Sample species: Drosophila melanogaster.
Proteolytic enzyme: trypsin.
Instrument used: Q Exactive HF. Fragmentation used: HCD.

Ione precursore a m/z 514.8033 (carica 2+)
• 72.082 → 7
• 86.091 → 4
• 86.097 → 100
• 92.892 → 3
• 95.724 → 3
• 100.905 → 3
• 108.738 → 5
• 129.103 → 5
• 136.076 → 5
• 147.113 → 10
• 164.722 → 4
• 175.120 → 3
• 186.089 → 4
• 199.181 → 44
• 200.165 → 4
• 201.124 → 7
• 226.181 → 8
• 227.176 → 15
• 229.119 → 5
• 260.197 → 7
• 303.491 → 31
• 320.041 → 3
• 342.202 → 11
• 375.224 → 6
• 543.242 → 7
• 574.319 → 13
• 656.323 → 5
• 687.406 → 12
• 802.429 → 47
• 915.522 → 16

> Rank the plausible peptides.
ILDLAQDLK
Chance of being right: 0.99
Also possible: none in contention

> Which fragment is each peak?
y1 at 147.11, y2 at 260.20, y3 at 375.22, y5 at 574.32, y6 at 687.41, y7 at 802.43, y8 at 915.52, b2 at 227.18, b3 at 342.20, y1-H2O at 129.10, a2 at 199.18, int(LD-CO) at 201.12, int(LD) at 229.12, L/I immonium at 86.10

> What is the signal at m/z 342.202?
That peak, m/z 342.202, is b3: the first 3 residues (ILD), charge 1+.

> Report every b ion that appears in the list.
b2 and b3.

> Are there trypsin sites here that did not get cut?
No site was missed.